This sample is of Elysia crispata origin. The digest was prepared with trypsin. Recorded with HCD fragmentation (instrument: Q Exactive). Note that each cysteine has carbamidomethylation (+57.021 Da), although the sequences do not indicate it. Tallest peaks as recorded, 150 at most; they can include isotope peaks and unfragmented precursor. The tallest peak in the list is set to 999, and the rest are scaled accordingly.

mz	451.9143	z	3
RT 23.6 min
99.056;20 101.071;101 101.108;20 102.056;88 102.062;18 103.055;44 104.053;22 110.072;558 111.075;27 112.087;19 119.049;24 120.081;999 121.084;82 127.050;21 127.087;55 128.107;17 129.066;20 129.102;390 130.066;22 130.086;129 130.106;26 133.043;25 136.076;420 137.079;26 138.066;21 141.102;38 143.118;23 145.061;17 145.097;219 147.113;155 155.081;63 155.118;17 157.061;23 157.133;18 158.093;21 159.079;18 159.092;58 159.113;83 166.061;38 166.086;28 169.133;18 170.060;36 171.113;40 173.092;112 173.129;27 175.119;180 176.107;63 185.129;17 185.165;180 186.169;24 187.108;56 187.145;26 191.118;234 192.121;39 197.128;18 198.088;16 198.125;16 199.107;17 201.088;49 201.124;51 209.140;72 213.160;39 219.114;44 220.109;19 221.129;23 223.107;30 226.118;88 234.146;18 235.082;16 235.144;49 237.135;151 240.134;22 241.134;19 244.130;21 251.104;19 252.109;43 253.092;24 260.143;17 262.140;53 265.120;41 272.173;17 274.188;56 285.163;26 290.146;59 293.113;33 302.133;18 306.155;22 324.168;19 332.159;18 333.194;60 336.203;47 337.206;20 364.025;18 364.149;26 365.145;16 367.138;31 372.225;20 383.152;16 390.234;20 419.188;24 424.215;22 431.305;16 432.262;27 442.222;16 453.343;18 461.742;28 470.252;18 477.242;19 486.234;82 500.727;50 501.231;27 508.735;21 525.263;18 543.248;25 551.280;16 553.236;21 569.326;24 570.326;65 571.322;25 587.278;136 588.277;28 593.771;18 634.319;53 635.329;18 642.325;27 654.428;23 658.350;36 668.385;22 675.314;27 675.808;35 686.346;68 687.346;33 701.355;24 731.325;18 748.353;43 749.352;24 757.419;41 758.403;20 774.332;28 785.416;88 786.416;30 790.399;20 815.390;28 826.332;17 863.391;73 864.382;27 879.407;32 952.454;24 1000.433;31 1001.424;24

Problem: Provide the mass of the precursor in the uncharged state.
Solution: M = (m/z − 1.00728) × 3 = 1352.721 Da.

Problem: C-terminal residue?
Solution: Lysine (K)

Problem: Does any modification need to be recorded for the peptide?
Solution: No, none.

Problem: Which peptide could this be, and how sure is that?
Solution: {"VRDDTVVHVWK": "confident"}

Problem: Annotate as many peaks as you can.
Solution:
* 101.11 = Imm-K
* 110.07 = Imm-H
* 111.08 = Imm-H 13C
* 112.09 = Imm-R-NH3
* 120.08 = b2-NH3^2+
* 129.10 = y1-H2O
* 130.09 = y1-NH3
* 130.11 = y1-H2O 13C
* 147.11 = y1
* 159.09 = Imm-W
* 285.16 = y4^2+
* 333.19 = y2
* 336.20 = int(VVH)
* 337.21 = int(VVH) 13C
* 432.26 = y3
* 461.74 = b8^2+
* 486.23 = b4
* 569.33 = y4
* 587.28 = b5
* 588.28 = b5 13C
* 658.35 = a6
* 668.39 = y5
* 686.35 = b6
* 687.35 = b6 13C
* 757.42 = a7
* 785.42 = b7
* 786.42 = b7 13C

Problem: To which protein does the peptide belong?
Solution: Beta-hexosaminidase (RRG08_019546, A0AAE0YYM1), residues 413 to 423.